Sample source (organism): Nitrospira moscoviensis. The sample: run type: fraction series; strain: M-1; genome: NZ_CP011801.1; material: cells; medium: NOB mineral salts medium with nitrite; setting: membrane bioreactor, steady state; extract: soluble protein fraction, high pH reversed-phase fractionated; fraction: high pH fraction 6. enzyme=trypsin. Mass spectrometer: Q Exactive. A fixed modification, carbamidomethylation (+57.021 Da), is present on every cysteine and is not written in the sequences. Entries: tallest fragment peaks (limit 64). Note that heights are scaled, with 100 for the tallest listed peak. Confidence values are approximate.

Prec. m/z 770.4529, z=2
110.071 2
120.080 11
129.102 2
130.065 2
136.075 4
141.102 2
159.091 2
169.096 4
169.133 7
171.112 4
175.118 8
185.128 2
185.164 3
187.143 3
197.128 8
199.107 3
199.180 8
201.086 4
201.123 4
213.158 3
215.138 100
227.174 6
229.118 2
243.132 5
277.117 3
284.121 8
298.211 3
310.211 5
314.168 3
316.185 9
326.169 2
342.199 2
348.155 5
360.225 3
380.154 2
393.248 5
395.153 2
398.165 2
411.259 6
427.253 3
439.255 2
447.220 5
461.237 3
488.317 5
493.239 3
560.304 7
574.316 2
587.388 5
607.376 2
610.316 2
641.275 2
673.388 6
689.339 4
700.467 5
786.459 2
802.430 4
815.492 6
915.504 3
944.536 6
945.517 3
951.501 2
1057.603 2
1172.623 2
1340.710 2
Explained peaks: y2 +PV at 215.138, y3 +T at 316.185, b2 +II at 227.174, b3 +A at 298.211, b4 +E at 427.253, b5 +F at 574.316, b6 +V at 673.388, y2-H2O at 197.128, y4-H2O at 411.259, y6-H2O at 607.376, a2 at 199.180, internal TP-CO at 171.112, internal IA at 185.128, internal VL-CO at 185.164, internal TP at 199.107, internal AE at 201.086, internal VL at 213.158, internal LE at 243.132, internal EF at 277.117, internal PVL at 310.211, internal IAE at 314.168, internal EPV at 326.169, internal VLE at 342.199, internal AEF at 348.155, internal FVL at 360.225, internal VLEP at 439.255, internal AEFV at 447.220, internal IAEF at 461.237, imm. F at 120.080
First choice: IIAEFVLEPVLTPV, 0.99
PTMs: none | Mass error: -3.1 ppm | Share of listed intensity explained: 64% | Protein: histidine kinase (NITMOv2_0515, A0A0K2G7L0) | Residues: 262-275 | Organism: Nitrospira moscoviensis | Residues whose order the peaks leave open: L7-L11, P13-V14